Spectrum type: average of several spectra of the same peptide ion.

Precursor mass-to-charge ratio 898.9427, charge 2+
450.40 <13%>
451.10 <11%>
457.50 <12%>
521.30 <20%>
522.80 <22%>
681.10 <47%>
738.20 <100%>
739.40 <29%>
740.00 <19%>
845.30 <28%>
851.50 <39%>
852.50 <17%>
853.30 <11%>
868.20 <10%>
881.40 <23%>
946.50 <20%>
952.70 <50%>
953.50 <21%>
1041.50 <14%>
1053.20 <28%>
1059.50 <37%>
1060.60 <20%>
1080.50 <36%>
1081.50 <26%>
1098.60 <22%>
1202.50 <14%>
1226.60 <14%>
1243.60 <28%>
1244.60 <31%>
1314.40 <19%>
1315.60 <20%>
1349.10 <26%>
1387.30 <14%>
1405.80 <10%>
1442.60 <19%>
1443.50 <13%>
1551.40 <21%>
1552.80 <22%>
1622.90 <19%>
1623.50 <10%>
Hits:
* AIAVQAYQTLGC(cam)AGM(ox)AR | very strong
Matched intensity: 63%
Cleavages seen: 11 of 16
Protein: D-alanine--D-alanine ligase A (ddlA, P0A6J8)
Residues: 284-300
Order taken from the database: A1-V4, G14-A16
Ions assigned:
450.40	y4
521.30	y5
681.10	y6
738.20	y7
845.30	b8
851.50	y8
852.50	y8 isotope
946.50	b9
952.70	y9
1041.50	b10-H2O
1059.50	b10
1060.60	b10 isotope
1080.50	y10
1081.50	y10 isotope
1098.60	b11-H2O
1226.60	y11-NH3
1243.60	y11
1314.40	y12
1442.60	y13
1443.50	y13 isotope
1622.90	b16

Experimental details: The origin of the sample is Escherichia coli. The data were collected using CID fragmentation. The fragment scans are low resolution (about ±0.5 m/z).